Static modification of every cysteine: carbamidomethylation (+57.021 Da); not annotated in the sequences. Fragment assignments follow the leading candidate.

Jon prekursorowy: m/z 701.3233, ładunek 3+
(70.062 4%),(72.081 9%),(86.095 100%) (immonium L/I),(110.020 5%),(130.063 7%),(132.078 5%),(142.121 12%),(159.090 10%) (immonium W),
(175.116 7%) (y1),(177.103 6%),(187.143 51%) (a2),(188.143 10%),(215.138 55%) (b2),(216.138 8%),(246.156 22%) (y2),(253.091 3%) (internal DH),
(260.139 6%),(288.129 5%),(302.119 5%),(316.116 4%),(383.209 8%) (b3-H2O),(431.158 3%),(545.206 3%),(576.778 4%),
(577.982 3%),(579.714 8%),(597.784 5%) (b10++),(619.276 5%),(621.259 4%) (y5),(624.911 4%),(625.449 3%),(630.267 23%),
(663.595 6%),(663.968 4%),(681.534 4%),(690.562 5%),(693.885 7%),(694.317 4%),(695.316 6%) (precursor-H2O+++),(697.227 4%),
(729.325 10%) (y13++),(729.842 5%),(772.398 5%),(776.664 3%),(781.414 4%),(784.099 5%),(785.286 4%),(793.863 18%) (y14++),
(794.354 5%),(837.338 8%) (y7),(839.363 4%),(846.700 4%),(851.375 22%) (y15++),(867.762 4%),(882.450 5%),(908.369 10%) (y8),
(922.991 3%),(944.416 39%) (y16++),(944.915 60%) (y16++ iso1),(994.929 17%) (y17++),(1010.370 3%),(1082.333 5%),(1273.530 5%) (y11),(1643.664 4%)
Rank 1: ITWDEALDHIASEMEDAR
Estimated confidence: firm, 99%
Calculated mass: 2100.9422 Da; Share of listed intensity explained: 66%; Cleavages seen: 11 of 17; Residues the ladder does not order: A6-L7, D8-I10, S12-E13, M14-D16

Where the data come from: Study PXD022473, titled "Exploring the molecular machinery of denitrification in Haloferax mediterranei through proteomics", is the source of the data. Sample origin: Haloferax mediterranei ATCC 33500. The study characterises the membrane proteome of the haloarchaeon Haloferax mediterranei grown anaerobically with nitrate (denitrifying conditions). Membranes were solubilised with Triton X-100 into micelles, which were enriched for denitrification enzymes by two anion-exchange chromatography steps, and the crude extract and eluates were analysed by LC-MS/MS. Experimental condition: strain: R-4 (ATCC 33500); material: membrane fraction (detergent micelles); genotype: wild type; treatment: anaerobic with 50 mM nitrate (denitrifying); time: 6 days anaerobic incubation; medium: 20% salt water with 0.5% yeast extract; extract: Triton X-100 solubilised membrane proteins; method: reversed-phase peptide LC, positive ESI QTOF, Auto MS/MS. Protease for the digest: trypsin. The fragments were produced by CID.